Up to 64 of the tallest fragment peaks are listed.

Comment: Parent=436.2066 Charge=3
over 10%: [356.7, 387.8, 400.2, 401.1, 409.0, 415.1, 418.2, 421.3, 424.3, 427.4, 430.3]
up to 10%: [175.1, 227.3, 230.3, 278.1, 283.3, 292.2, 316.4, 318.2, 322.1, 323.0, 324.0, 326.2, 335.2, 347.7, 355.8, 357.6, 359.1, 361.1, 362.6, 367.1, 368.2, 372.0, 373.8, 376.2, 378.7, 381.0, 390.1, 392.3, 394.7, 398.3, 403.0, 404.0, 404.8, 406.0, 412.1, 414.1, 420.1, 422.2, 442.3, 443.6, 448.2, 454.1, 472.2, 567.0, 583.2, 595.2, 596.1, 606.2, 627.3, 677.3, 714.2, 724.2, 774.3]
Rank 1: (+229.16)-HSEEM(+15.99)IC(+57.02)R - 0.99
Modifications: a TMT 6/10/11-plex tag on the N-terminus, oxidation on M5 and carbamidomethylation on C7; Elemental formula: C49[13C]4H88N15[15N]O18S2; Calculated monoisotopic mass: 1305.6008 Da; Intensity explained: 28%; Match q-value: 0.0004; Species: Homo sapiens
Ions assigned:
- 175.1: y1
- 292.2: b3^2
- 335.2: y2
- 356.7: b4^2
- 367.1: b1
- 368.2: b1 M+1
- 418.2: y6-18^2
- 421.3: b5-18^2
- 427.4: y6^2
- 448.2: y3
- 454.1: b2
- 583.2: b3
- 595.2: y4
- 596.1: y4 M+1
- 724.2: y5

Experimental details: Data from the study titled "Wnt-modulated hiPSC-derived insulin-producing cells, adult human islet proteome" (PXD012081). In terms of species, the sample is from Homo sapiens. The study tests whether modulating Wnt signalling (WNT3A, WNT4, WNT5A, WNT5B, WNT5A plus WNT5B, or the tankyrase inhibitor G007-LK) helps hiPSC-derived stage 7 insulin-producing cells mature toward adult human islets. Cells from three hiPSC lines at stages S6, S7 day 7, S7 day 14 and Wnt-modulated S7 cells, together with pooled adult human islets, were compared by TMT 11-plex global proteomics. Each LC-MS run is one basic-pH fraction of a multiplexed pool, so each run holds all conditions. The peptides result from digestion with trypsin. For these measurements the instrument was Orbitrap Fusion and fragmentation was done by CID. Expect fragment mass errors of up to 0.5 m/z.